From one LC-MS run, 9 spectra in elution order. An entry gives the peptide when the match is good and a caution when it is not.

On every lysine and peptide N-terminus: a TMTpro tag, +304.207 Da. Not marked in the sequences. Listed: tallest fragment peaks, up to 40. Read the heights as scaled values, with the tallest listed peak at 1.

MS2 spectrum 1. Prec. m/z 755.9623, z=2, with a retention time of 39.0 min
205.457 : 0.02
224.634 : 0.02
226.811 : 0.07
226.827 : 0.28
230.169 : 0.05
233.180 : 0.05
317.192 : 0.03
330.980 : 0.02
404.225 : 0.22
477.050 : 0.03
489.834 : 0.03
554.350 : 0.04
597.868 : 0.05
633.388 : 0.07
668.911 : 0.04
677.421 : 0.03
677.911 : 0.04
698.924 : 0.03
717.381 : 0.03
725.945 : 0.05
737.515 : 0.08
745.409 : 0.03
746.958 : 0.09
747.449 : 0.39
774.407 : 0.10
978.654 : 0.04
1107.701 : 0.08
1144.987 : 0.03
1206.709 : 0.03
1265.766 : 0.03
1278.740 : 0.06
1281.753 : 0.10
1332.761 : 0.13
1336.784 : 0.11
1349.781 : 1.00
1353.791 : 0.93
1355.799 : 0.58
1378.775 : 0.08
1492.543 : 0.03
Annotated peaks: 317.192 y3; 404.225 y4; 717.381 y7; 774.407 y8; 737.515 b1; 978.654 b4; 489.834 b4(2+); 1107.701 b5; 554.350 b5(2+); 597.868 b6(2+); 1265.766 b7; 633.388 b7(2+); 668.911 b8(2+); 746.958 precursor-18(2+); 747.449 precursor-17(2+)
Plausible peptides:
1. KGLAESAAR, probability 0.99
Residues whose order the peaks leave open: L3-A4

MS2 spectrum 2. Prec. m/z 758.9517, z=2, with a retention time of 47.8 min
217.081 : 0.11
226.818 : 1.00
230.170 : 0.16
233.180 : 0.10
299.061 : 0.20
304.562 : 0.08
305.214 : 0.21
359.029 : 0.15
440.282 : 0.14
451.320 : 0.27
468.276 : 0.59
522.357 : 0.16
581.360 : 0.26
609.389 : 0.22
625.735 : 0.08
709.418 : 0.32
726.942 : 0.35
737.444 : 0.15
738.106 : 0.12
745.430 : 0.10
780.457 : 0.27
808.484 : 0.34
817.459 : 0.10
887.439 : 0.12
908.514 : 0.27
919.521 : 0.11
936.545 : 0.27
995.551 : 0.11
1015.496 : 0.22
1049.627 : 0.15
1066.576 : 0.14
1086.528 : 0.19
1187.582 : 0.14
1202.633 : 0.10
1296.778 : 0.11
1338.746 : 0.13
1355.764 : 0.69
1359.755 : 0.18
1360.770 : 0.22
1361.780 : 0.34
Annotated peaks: 451.320 y1; 522.357 y2; 609.389 y3; 737.444 y4; 808.484 y5; 936.545 y6; 1049.627 y7; 468.276 b1; 581.360 b2; 709.418 b3; 780.457 b4; 908.514 b5; 995.551 b6; 1066.576 b7; 919.521 y6-17; 440.282 a1; 305.214 whole tag
Plausible peptides:
1. YIQAQSAK, probability 0.99
Residues whose order the peaks leave open: none

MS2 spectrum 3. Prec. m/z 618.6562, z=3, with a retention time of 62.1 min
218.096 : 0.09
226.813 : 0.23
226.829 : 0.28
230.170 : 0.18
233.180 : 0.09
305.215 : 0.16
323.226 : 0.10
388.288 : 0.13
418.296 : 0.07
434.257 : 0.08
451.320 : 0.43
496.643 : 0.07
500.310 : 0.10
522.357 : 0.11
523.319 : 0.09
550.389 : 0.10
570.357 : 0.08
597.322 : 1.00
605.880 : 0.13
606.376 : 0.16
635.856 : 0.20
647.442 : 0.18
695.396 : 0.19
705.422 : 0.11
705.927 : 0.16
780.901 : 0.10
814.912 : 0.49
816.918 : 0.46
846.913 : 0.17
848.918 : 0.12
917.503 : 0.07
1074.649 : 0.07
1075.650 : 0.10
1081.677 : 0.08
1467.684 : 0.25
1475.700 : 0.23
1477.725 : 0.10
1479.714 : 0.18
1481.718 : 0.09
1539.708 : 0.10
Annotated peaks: 434.257 b1; 635.856 b5(2+); 597.322 precursor-64(3+); 305.215 whole tag
Plausible peptides:
1. EKMWSFM[Oxidation]DR, probability 0.80
2. EKM[Oxidation]WSFMDR, probability 0.10

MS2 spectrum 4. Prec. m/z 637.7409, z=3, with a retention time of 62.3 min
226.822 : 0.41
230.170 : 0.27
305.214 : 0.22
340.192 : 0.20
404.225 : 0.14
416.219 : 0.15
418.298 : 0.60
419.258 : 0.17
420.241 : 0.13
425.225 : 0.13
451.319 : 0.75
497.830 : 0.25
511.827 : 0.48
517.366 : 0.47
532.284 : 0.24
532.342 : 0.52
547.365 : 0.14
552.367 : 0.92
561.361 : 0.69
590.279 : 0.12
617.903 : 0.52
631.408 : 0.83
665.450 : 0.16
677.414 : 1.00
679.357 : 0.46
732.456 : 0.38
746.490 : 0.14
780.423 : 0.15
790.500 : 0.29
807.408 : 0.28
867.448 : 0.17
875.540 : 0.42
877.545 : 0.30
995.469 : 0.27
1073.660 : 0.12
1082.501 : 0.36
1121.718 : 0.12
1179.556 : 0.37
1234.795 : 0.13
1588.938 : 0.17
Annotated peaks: 451.319 y1; 677.414 y3; 790.500 y4; 746.490 y8(2+); 420.241 b1; 511.827 b4(2+); 1121.718 b5; 561.361 b5(2+); 1234.795 b6; 617.903 b6(2+); 305.214 whole tag
Plausible peptides:
1. DKGIVLPEK, probability 0.99
Residues whose order the peaks leave open: K2-I4, P7-E8

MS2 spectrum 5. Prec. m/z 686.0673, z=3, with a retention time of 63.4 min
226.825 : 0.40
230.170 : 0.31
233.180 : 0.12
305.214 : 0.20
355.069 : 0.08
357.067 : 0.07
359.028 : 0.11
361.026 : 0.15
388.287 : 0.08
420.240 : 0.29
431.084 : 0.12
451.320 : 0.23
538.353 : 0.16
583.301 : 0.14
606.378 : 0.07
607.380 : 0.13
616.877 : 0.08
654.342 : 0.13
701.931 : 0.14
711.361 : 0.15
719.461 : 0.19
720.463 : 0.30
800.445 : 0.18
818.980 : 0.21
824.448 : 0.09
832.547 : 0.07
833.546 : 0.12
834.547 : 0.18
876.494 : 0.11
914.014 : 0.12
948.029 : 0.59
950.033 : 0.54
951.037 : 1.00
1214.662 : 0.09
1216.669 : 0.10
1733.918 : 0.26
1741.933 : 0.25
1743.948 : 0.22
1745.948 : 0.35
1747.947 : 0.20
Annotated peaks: 451.320 y1; 538.353 y2; 800.445 y4; 616.877 y5(2+); 701.931 y7(2+); 818.980 y9(2+); 420.240 b1; 583.301 b2; 654.342 b3; 711.361 b4; 824.448 b5; 305.214 whole tag
Plausible peptides:
1. DYAGIKDFSK, probability 0.99
Residues whose order the peaks leave open: D7-F8

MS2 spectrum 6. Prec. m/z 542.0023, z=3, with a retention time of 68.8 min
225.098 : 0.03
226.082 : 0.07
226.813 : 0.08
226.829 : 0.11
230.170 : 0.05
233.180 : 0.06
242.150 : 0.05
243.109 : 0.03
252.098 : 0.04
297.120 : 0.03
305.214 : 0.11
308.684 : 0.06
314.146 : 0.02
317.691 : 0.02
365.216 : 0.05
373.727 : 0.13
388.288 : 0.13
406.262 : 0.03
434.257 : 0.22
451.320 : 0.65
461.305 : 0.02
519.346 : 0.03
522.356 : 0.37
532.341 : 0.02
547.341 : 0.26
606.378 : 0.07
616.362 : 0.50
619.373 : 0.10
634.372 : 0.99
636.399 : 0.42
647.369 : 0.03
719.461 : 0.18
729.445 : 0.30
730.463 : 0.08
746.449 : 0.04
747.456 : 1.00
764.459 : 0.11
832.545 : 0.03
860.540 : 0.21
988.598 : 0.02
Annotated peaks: 451.320 y1; 522.356 y2; 636.399 y3; 764.459 y4; 434.257 b1; 547.341 b2; 634.372 b3; 747.456 b4; 860.540 b5; 988.598 b6; 619.373 y3-17; 746.449 y4-18; 616.362 b3-18; 729.445 b4-18; 406.262 a1; 519.346 a2; 606.378 a3; 719.461 a4; 832.545 a5; 242.150 internal IQ; 243.109 internal QN; 314.146 internal QNA; 305.214 whole tag
Plausible peptides:
1. ELSLIQNAK, probability 0.99
Residues whose order the peaks leave open: none

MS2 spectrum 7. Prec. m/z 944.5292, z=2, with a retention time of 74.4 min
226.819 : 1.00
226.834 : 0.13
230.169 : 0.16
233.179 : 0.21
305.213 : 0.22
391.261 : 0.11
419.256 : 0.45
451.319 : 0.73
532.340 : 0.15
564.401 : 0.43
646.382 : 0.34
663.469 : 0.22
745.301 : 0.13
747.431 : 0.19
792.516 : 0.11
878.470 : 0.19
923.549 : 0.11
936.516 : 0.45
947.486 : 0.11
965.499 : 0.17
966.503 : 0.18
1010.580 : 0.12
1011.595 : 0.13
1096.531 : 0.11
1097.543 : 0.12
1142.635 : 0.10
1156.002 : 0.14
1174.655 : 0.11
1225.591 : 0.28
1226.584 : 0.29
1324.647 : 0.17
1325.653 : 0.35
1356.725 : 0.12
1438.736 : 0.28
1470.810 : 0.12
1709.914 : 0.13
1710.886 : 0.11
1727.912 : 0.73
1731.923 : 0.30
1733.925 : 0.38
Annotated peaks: 451.319 y1; 564.401 y2; 663.469 y3; 792.516 y4; 923.549 y5; 1010.580 y6; 1356.725 y9; 419.256 b1; 532.340 b2; 646.382 b3; 747.431 b4; 878.470 b5; 965.499 b6; 1096.531 b7; 1225.591 b8; 1324.647 b9; 947.486 b6-18; 391.261 a1; 305.213 whole tag; 966.503 b6 iso1; 1097.543 b7 iso1; 1226.584 b8 iso1
Plausible peptides:
1. NLNTMSMEVIK, probability 0.99
Residues whose order the peaks leave open: none

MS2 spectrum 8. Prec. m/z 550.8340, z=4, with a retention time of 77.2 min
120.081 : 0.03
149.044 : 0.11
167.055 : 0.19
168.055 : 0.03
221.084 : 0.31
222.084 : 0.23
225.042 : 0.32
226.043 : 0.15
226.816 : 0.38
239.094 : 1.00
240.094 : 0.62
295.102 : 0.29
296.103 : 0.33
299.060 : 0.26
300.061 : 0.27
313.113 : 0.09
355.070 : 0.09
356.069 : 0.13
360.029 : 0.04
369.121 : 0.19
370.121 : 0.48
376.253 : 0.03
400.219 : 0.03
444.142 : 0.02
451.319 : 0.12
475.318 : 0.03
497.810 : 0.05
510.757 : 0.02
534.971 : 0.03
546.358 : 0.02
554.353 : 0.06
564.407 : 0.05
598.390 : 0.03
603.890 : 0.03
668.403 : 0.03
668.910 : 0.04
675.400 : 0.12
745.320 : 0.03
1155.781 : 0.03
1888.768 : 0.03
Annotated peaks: 451.319 y1; 564.407 y2; 497.810 b4(2+); 554.353 b5(2+); 603.890 b6(2+); 668.403 b7(2+); 668.910 b7(2+) iso1
Plausible peptides:
1. DKAALVEWDLK, probability 0.90
Residues whose order the peaks leave open: D1-A4, W8-D9

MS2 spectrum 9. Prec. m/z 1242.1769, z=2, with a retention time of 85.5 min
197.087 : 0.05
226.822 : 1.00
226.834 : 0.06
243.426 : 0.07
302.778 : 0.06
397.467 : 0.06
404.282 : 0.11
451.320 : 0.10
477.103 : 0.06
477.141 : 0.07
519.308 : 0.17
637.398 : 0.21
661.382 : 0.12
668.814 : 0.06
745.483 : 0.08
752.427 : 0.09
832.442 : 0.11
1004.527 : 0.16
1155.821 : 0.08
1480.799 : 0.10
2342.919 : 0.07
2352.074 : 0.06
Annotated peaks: 451.320 y1; 637.398 y2; 752.427 y3; 404.282 b1; 519.308 b2; 661.382 b4; 832.442 b6; 1004.527 b8
Plausible peptides:
1. VDAAGNTAPLSVMTVDWK, probability 0.90
Residues whose order the peaks leave open: G5-N6, T7-A8, P9-V15

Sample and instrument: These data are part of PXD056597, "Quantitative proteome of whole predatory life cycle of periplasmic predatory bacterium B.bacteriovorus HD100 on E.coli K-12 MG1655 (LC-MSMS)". Origin (species): Bdellovibrio bacteriovorus HD100. Recorded for this sample: strain: HD100 and K-12 MG1655; material: cell pellet; genotype: wild type; medium: Ca/HEPES buffer. The proteins underwent trypsin digestion. Note that the instrument was Orbitrap Fusion Lumos.